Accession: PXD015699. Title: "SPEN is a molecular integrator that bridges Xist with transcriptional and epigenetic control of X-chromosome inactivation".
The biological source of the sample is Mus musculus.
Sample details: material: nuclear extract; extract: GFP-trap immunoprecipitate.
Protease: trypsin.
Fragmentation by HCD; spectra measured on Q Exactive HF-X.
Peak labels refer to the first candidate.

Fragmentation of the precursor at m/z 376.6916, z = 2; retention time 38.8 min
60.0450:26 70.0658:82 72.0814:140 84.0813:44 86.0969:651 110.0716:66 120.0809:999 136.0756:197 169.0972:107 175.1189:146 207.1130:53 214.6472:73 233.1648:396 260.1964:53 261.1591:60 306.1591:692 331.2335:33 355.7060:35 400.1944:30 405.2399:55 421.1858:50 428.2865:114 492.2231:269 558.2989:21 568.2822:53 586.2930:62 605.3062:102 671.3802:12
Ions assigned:
y2+: 261.1591
b4+: 421.1858
b5+: 492.2231
imm. V: 72.0814
imm. K-NH3: 84.0813
imm. F: 120.0809
Putative peptide: AFCVANK, 70%